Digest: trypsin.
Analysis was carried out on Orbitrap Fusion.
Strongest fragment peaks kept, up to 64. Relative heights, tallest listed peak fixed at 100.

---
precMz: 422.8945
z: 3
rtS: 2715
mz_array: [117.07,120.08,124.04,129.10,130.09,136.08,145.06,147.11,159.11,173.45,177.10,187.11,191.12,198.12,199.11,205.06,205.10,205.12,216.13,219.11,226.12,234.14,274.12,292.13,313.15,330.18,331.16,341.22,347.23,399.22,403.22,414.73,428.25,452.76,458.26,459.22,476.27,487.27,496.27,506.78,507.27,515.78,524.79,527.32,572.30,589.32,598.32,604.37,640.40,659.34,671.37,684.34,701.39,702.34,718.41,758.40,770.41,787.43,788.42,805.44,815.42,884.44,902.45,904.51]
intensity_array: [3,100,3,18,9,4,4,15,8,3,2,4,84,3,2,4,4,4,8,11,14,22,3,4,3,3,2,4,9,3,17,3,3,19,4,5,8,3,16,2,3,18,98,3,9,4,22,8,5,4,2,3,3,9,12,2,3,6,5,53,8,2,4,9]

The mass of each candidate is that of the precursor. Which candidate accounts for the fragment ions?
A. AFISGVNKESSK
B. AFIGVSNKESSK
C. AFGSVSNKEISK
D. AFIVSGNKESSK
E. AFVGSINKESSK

C (AFGSVSNKEISK).

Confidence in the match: 99%
Assigned peaks: int GS-CO (117.07) | imm(F) (120.08) | y(1)-H2O (129.10) | y(1)-NH3 (130.09) | int GS (145.06) | y(1) (147.11) | int SV-CO (159.11) | int FG-CO (177.10) | int SV (187.11) | a(2) (191.12) | int FG (205.10) | y(2)-H2O (216.13) | b(2) (219.11) | y(2) (234.14) | int FGS-H2O (274.12) | int FGS (292.13) | int SNK (330.18) | int GSVS (331.16) | y(3) (347.23) | y(11)^3+ (399.22) | y(7)^2+ (403.22) | y(8)^2+ (452.76) | y(4)-H2O (458.26) | int SNKE (459.22) | y(4) (476.27) | y(9)-H2O^2+ (487.27) | y(9)^2+ (496.27) | y(10)-H2O^2+ (515.78) | y(10)^2+ (524.79) | y(11)-H2O^2+ (589.32) | y(11)^2+ (598.32) | y(5) (604.37) | y(6)-NH3 (701.39) | y(6) (718.41) | y(7)-H2O (787.43) | y(7)-NH3 (788.42) | y(7) (805.44) | y(8) (904.51)